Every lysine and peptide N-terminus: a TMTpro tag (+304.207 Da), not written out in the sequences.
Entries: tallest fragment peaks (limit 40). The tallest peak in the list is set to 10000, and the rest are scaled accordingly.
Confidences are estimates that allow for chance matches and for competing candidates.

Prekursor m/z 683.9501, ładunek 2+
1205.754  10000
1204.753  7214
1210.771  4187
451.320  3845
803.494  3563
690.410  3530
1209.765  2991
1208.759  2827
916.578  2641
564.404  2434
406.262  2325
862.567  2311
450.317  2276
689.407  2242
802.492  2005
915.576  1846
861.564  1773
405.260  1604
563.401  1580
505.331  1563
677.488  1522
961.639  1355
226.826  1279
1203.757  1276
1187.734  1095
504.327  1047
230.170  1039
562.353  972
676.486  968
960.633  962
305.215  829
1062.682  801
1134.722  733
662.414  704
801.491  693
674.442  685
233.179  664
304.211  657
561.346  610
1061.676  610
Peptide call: TVGQLLK - 60%; else TVGQLIK - 35%
Leucine and isoleucine cannot be told apart here.
Assigned peaks for the first candidate:
451.320  y1
803.494  b5
690.410  b4
916.578  b6
564.404  y2
406.262  b1
862.567  y5
505.331  b2
677.488  y3
961.639  y6
562.353  b3
305.215  tag ion
662.414  a4

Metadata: Digested with trypsin. Source instrument: Orbitrap Fusion Lumos.